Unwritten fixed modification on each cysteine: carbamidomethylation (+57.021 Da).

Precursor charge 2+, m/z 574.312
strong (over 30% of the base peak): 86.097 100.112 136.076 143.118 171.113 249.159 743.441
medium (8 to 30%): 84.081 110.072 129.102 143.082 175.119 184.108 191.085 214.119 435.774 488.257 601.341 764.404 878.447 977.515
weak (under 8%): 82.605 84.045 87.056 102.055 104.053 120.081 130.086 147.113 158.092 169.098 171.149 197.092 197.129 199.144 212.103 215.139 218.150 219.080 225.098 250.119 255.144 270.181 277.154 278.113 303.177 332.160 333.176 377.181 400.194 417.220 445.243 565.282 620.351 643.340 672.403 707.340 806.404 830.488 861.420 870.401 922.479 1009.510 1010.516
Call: AVVNYLANQR
Chance of being right: 0.90
Next best: -
Modified residues: none | Share of listed intensity explained: 54% | Observed mass: 1146.609 Da | Order taken from the database: A1-V2
Marked peaks: Imm-Q-17 at 84.045; Imm-L/I at 86.097; Imm-N at 87.056; Imm-Y at 136.076; a2 at 143.118; y1-17 at 158.092; b2 at 171.113; internal VV-28 at 171.149; y1 at 175.119; internal VV at 199.144; internal VN at 214.119; internal YL-28 at 249.159; internal NY-28 at 250.119; b3 at 270.181; internal YL at 277.154; internal NY at 278.113; y2 at 303.177; internal VNY at 377.181; y3-17 at 400.194; y3 at 417.220; y4 at 488.257; y5 at 601.341; b6-17 at 643.340; y6 at 764.404; y7-17 at 861.420; y7 at 878.447; y8 at 977.515

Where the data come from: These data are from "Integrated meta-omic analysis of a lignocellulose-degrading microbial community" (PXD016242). Recorded for this sample: organism: SEM1b microbial consortium (Ruminiclostridium thermocellum, Coprothermobacter proteolyticus, Methanothermobacter thermautotrophicus and others); material: cells from culture; medium: spruce cellulose medium; time: 13 h. The peptides result from digestion with trypsin. Spectra were recorded on Q Exactive using HCD fragmentation.